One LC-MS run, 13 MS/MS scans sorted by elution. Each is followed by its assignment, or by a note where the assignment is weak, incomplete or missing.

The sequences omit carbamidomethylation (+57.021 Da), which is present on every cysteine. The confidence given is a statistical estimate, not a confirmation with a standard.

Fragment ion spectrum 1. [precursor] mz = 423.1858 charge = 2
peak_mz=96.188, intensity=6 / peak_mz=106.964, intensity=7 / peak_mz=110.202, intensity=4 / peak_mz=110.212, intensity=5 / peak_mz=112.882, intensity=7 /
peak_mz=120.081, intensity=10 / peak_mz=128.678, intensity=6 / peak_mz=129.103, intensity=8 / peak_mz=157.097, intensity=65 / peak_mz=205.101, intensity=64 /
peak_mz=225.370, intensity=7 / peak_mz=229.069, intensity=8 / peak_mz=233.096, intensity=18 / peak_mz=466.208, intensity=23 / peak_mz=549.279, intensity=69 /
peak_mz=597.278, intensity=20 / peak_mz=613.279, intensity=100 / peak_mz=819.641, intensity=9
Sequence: TMFSM[Oxidation]GR
P(correct): 90%
Explained intensity: 65%
Protein's organism: Ferrimicrobium acidiphilum
Measured neutral mass: 844.357 Da
Peak annotations:
F immonium	120.081
a2+	205.101
b2+	233.096
y4+	466.208
y5-CH4SO+	549.279
y5+	613.279

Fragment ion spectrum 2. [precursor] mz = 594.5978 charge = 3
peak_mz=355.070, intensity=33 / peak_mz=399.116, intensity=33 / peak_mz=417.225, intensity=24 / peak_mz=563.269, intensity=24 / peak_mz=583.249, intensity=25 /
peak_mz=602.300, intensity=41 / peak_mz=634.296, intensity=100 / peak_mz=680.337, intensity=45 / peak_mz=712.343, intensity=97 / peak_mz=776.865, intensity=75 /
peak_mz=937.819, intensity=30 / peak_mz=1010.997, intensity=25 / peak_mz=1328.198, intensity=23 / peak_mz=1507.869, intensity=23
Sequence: DNEGVDLGADKM[Oxidation]AM[Oxidation]QR
P(correct): 60%
Other contenders: something unlisted - 40%
Measured neutral mass: 1780.772 Da
Peak annotations:
b4-NH3+	399.116
y11++	634.296
y13-CH4SO++	680.337
y13++	712.343
y14++	776.865

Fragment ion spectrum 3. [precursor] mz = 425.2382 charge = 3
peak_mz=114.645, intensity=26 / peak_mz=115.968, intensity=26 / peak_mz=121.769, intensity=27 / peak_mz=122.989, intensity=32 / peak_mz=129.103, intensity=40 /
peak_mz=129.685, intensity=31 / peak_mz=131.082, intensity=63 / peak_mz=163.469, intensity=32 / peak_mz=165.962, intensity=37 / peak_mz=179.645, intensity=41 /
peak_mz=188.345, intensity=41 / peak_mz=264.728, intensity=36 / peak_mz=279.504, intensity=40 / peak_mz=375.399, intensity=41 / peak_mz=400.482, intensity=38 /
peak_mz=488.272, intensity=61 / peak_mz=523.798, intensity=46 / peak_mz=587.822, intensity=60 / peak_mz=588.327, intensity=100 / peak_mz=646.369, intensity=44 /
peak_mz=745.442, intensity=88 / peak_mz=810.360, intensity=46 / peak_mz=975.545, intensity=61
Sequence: VGAATEVELKEK
P(correct): 90%
Explained intensity: 38%
Measured neutral mass: 1272.693 Da
Peak annotations:
a2+	129.103
y8++	488.272
y9++	523.798
y11++	587.822
y5+	646.369
y6+	745.442
y8+	975.545

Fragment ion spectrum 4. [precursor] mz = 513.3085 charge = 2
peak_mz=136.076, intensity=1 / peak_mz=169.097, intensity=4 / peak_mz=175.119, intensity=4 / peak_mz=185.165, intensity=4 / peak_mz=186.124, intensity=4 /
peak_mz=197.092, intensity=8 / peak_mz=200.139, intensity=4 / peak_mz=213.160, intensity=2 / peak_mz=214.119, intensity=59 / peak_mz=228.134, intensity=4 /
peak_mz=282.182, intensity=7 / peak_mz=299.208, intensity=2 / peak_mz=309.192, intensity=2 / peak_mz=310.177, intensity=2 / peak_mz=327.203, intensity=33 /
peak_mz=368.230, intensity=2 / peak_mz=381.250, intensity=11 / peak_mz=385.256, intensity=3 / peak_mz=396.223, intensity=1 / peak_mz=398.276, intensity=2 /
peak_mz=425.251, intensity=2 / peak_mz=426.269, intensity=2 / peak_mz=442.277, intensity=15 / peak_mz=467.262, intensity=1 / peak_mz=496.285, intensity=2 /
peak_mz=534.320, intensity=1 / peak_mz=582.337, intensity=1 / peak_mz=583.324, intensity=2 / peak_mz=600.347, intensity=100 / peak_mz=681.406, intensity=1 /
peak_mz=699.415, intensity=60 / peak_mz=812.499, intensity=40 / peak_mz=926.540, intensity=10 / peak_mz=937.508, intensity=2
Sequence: VNLVSAGPIR
P(correct): 99%
Explained intensity: 92%
Protein's organism: Ferrimicrobium acidiphilum
Measured neutral mass: 1024.602 Da
Peak annotations:
y1+	175.119
internal LV-CO	185.165
a2+	186.124
b2-NH3+	197.092
internal NL-CO	200.139
internal LV	213.160
b2+	214.119
internal NL	228.134
a3+	299.208
b3-H2O+	309.192
b3-NH3+	310.177
b3+	327.203
y3-NH3+	368.230
y3+	385.256
a4+	398.276
y4-NH3+	425.251
b4+	426.269
y4+	442.277
y6-H2O+	582.337
y6-NH3+	583.324
y6+	600.347
y7-H2O+	681.406
y7+	699.415
y8+	812.499
y9+	926.540

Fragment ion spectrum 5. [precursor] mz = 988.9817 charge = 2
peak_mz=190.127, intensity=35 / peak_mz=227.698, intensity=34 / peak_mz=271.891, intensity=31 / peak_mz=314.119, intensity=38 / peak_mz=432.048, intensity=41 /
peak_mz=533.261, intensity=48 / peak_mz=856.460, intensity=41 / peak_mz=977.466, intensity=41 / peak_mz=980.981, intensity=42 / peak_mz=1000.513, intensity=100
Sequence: NIVDKDEYPQTAAIEDR
P(correct): 60%
Other contenders: something unlisted - 40%
Measured neutral mass: 1975.949 Da
Peak annotations:
b8+	977.466
y9+	1000.513

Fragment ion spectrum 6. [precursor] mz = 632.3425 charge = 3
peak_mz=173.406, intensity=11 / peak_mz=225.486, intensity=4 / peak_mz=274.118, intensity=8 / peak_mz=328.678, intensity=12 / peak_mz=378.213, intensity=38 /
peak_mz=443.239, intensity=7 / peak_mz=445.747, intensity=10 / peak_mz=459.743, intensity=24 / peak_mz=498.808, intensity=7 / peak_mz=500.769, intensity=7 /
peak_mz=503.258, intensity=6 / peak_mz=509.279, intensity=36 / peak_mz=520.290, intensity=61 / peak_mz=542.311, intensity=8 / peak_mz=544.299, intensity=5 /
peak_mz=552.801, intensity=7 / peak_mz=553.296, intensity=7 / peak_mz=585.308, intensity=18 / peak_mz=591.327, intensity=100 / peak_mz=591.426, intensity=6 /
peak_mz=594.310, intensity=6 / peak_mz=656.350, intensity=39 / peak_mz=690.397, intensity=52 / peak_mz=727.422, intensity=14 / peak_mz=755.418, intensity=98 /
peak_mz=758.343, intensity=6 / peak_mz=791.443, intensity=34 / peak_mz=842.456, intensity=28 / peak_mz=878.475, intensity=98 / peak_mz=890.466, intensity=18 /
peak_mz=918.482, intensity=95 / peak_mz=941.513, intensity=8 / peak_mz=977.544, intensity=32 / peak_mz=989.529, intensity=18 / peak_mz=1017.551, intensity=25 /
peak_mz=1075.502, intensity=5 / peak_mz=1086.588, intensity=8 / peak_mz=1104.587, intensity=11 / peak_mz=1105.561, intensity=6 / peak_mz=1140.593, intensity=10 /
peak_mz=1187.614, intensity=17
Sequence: RGQTVNVYVSTVAPTFR
P(correct): 99%
Explained intensity: 82%
Protein's organism: Ferrimicrobium acidiphilum
Measured neutral mass: 1894.006 Da
Peak annotations:
b6++	328.678
b7++	378.213
b4+	443.239
b8++	459.743
b9-NH3++	500.769
y4-NH3+	503.258
b9++	509.279
y4+	520.290
b5+	542.311
b10++	552.801
y5+	591.327
b11-H2O++	594.310
b6+	656.350
y6+	690.397
a7+	727.422
b7+	755.418
y7+	791.443
y8+	878.475
b8+	918.482
y9+	977.544
b9+	1017.551
b10+	1104.587
b11-H2O+	1187.614

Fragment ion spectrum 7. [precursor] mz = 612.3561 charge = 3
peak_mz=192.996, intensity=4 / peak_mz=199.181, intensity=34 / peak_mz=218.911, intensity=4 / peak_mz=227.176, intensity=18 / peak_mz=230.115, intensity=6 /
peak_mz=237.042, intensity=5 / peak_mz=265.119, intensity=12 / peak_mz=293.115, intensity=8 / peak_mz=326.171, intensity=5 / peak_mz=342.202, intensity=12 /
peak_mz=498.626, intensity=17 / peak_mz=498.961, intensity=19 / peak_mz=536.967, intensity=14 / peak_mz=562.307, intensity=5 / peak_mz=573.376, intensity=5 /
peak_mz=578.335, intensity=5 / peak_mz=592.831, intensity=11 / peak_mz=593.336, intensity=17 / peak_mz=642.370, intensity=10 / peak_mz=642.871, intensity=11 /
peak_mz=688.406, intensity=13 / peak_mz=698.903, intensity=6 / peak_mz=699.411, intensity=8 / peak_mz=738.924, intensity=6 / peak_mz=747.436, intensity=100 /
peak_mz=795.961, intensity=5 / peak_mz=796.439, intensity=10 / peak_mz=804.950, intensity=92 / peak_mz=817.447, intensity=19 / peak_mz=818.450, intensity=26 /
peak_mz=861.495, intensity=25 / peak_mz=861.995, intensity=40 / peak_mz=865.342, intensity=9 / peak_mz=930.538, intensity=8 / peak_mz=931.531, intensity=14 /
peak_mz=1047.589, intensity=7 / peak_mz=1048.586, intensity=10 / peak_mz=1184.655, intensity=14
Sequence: ILDPLVHNVTRPLGYK
P(correct): 90%
Explained intensity: 76%
Protein's organism: Ferrimicrobium acidiphilum
Measured neutral mass: 1834.046 Da
Peak annotations:
a2+	199.181
b2+	227.176
internal LDP	326.171
b3+	342.202
y13+++	498.626
y13+++ isotope	498.961
y14+++	536.967
y10++	592.831
y11++	642.370
y11++ isotope	642.871
y12++	698.903
y12++ isotope	699.411
y13-NH3++	738.924
y13++	747.436
y14-NH3++	796.439
y14++	804.950
y7-NH3+	817.447
y15++	861.495
y15++ isotope	861.995
y9+	1047.589
y10+	1184.655

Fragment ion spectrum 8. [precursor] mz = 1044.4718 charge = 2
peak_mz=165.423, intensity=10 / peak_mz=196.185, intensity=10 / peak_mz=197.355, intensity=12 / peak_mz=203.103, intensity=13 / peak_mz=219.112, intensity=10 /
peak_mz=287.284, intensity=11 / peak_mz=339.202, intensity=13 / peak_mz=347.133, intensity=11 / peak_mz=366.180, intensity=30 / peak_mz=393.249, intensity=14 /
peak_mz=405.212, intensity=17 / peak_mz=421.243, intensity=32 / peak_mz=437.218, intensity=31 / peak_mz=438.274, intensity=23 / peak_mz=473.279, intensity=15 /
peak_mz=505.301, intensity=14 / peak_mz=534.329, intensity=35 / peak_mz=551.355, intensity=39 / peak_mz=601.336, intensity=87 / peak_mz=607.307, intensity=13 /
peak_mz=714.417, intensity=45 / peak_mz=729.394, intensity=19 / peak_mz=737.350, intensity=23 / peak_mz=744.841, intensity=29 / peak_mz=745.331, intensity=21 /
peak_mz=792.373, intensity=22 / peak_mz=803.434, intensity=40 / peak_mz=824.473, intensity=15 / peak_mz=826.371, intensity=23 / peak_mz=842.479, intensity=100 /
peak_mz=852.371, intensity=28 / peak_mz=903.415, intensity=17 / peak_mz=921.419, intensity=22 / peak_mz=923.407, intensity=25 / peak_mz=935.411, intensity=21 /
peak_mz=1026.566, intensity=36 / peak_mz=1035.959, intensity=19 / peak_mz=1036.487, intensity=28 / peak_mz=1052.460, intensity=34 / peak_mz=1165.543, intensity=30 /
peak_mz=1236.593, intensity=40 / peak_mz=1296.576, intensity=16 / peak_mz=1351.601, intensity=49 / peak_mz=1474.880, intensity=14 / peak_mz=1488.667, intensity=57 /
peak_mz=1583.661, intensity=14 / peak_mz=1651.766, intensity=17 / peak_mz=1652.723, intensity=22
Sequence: AFFAYHDALMEGDDSGLTK
P(correct): 99%
Explained intensity: 46%
Protein's organism: Ferrimicrobium acidiphilum
Measured neutral mass: 2086.929 Da
Peak annotations:
b2+	219.112
b3+	366.180
b4+	437.218
y5+	505.301
b6+	737.350
y14++	744.841
y8+	792.373
y15++	826.371
b7+	852.371
y9-H2O+	903.415
y9+	921.419
b8+	923.407
y17++	935.411
precursor-NH3++	1035.959
b9+	1036.487
y10+	1052.460
y11+	1165.543
y12+	1236.593
b11+	1296.576
y13+	1351.601
y14+	1488.667
b14+	1583.661

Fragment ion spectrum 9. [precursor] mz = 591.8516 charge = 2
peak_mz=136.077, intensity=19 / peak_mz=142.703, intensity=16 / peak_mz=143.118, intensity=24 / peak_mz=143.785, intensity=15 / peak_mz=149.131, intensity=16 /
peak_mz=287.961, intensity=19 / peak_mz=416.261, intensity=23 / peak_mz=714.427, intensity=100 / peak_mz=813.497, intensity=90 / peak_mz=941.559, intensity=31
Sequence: GLAQVNALGLAR
P(correct): 90%
Explained intensity: 76%
Protein's organism: Ferrimicrobium acidiphilum
Measured neutral mass: 1181.689 Da
Peak annotations:
a2+	143.118
y4+	416.261
y7+	714.427
y8+	813.497
y9+	941.559

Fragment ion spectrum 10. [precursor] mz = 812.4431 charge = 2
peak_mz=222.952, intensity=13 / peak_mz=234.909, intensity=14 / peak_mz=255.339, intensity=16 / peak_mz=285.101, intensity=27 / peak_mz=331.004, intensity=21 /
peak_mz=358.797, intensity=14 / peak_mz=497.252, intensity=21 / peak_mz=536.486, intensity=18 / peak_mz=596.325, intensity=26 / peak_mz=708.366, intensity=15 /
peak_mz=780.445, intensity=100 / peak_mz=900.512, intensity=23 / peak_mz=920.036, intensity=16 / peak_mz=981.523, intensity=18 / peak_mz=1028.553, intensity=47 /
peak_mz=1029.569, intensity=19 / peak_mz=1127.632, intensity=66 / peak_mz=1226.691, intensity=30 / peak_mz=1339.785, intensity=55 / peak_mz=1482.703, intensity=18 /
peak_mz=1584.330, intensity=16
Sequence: HM[Oxidation]LVVQVIAQQWR
P(correct): 90%
Explained intensity: 67%
Protein's organism: Ferrimicrobium acidiphilum
Measured neutral mass: 1622.872 Da
Peak annotations:
b2+	285.101
b4+	497.252
b5+	596.325
precursor-CH4SO++	780.445
y7+	900.512
y8+	1028.553
y9+	1127.632
y10+	1226.691
y11+	1339.785

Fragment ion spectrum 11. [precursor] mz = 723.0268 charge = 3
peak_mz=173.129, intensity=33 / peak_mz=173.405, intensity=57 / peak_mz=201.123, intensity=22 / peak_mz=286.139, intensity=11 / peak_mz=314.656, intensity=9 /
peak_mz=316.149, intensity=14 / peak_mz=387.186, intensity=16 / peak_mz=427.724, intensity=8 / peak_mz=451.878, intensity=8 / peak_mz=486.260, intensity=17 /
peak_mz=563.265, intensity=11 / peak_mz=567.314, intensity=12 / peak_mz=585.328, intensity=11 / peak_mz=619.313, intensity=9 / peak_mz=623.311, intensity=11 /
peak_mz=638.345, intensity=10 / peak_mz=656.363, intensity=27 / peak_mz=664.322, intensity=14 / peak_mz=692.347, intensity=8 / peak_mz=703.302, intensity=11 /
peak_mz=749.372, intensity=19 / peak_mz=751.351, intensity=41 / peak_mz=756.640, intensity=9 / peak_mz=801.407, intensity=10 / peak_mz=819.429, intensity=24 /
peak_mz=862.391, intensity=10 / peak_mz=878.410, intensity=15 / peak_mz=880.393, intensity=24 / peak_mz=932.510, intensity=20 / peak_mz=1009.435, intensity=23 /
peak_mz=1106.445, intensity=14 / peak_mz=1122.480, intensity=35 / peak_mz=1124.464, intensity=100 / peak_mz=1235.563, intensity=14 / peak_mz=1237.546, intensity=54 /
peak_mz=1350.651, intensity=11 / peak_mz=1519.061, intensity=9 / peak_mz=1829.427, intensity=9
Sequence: SLDAVVAYLIDEEGTESEVK
P(correct): 99%
Explained intensity: 42%
Protein's organism: Ferrimicrobium acidiphilum
Measured neutral mass: 2166.059 Da
Peak annotations:
a2+	173.129
b2+	201.123
internal DAV	286.139
b3+	316.149
b4+	387.186
b5+	486.260
b6-H2O+	567.314
b6+	585.328
b7-H2O+	638.345
b7+	656.363
y6+	692.347
y7+	749.372
b8-H2O+	801.407
b8+	819.429
y8+	878.410
b9+	932.510
y10+	1122.480
y11+	1235.563

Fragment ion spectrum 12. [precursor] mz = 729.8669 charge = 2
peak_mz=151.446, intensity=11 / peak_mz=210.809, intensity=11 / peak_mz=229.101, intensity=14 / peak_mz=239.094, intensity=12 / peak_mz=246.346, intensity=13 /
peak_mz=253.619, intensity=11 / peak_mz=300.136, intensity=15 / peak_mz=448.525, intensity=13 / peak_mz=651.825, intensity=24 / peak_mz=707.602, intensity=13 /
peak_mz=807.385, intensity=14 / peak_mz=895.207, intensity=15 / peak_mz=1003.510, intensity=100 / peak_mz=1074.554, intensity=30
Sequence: GVPMAPVMAELMGR
P(correct): 90%
Explained intensity: 67%
Protein's organism: Ferrimicrobium acidiphilum
Measured neutral mass: 1457.719 Da
Peak annotations:
internal PM	229.101
internal PMA	300.136
y12++	651.825
y7+	807.385
y9+	1003.510
y10+	1074.554

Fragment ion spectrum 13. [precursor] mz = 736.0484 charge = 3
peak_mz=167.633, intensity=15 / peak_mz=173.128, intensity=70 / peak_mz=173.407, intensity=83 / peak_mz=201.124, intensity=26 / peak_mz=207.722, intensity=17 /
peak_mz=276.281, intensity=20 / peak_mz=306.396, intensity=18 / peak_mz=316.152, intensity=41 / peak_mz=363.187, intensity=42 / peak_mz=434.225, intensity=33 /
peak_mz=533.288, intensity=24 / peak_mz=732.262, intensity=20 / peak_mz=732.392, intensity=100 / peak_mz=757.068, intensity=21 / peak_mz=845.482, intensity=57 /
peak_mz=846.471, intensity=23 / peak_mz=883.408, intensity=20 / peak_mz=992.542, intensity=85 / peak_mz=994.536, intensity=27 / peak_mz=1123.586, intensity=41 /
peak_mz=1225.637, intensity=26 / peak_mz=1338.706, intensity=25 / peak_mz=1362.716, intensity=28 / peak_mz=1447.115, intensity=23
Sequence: SIDVDPLELTMFLAQVATDK
P(correct): 90%
Explained intensity: 59%
Protein's organism: Ferrimicrobium acidiphilum
Measured neutral mass: 2205.123 Da
Peak annotations:
a2+	173.128
b2+	201.124
b3+	316.152
y3+	363.187
y4+	434.225
y5+	533.288
y7+	732.392
y8+	845.482
y9+	992.542
y10+	1123.586

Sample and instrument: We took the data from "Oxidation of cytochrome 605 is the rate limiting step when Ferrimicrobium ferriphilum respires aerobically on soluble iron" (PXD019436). Sample source (organism): Ferrimicrobium acidiphilum DSM 19497. Cells lysed in 1% SDS with sonication, reduced with TCEP, alkylated with iodoacetamide, chloroform-methanol precipitated, trypsin digested, SepPak cleaned, basic reverse phase fractionated into 12 fractions; nano C18 LC on Orbitrap Fusion, DDA HCD. Conditions of this sample: strain: DSM 19497; material: cells. The peptides come from proteins digested with trypsin. Mass spectrometer Orbitrap Fusion, fragmentation HCD.